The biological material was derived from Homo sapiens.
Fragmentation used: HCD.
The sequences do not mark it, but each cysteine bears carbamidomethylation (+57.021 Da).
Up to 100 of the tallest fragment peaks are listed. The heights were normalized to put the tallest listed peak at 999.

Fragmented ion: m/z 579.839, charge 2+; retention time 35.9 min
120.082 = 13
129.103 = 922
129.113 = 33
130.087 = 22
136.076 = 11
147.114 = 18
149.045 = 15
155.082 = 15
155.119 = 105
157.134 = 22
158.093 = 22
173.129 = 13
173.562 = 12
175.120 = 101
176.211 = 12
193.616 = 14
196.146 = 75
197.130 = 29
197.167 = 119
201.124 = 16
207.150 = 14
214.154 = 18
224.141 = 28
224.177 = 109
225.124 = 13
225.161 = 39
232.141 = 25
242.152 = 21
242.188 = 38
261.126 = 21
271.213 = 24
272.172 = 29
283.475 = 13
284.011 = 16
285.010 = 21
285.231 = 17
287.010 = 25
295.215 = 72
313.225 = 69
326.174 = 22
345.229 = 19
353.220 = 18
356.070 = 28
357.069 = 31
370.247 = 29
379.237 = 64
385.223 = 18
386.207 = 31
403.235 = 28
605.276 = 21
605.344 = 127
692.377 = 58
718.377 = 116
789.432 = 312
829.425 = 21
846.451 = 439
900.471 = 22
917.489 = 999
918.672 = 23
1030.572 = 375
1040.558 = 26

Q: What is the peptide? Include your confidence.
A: KLAGPSPYLGR [99%]

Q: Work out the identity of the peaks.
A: [(129.113, "imm(R)"), (136.076, "imm(Y)"), (155.082, "GP internal"), (158.093, "y1-NH3"), (175.120, "y1"), (224.177, "b2-H2O"), (225.161, "b2-NH3"), (232.141, "y2"), (242.152, "LAG internal"), (242.188, "b2"), (261.126, "PY internal"), (285.231, "a3"), (295.215, "b3-H2O"), (313.225, "b3"), (345.229, "y3"), (353.220, "b4-NH3"), (370.247, "b4"), (605.344, "y5"), (692.377, "y6"), (789.432, "y7"), (829.425, "y8-NH3"), (846.451, "y8"), (900.471, "y9-NH3"), (917.489, "y9"), (1030.572, "y10")]

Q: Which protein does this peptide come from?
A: Endonuclease/exonuclease/phosphatase family domain-containing protein 1 (EEPD1, Q7L9B9), residues 380 to 390.

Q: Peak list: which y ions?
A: y1, y2, y3, y5, y6, y7, y8, y9 and y10.

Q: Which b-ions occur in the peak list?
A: b2, b3 and b4.